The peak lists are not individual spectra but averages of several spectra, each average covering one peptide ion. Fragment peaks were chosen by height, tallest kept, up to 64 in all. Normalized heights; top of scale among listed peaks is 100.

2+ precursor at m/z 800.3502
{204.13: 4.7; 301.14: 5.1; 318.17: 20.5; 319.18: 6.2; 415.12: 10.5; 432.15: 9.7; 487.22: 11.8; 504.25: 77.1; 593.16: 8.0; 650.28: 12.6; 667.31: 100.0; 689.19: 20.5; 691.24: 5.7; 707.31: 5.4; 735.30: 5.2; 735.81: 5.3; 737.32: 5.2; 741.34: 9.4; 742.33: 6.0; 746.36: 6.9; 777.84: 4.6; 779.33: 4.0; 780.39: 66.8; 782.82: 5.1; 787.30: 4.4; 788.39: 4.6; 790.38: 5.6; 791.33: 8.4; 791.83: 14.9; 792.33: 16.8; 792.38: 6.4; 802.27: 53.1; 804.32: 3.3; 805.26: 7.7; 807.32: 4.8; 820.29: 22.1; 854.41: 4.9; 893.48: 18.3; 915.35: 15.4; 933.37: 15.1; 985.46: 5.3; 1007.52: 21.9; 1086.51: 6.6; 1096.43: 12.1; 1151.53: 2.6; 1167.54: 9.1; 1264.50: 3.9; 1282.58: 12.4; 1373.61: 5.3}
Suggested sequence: EGMDC[Carbamidomethyl]NLLYWNGK
Match confidence: confident
Modifications: carbamidomethylation on C5; Chemical formula: C69H102N18O22S2
Fragment ions: 204.13 -> y2; 301.14 -> y3-NH3; 318.17 -> y3; 319.18 -> y3 iso1; 415.12 -> b4-H2O; 487.22 -> y4-NH3; 504.25 -> y4; 593.16 -> b5; 650.28 -> y5-NH3; 667.31 -> y5; 689.19 -> b6-H2O; 707.31 -> y11^2; 735.81 -> y12^2; 780.39 -> y6; 791.33 -> prec-H2O^2; 791.83 -> prec-NH3^2; 792.33 -> prec-NH3^2 iso1; 802.27 -> b7-H2O; 820.29 -> b7; 893.48 -> y7; 915.35 -> b8-H2O; 933.37 -> b8; 1007.52 -> y8; 1096.43 -> b9; 1167.54 -> y9; 1264.50 -> b10-H2O; 1282.58 -> y10

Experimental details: Sample species: Zea mays. Frag. method: CID.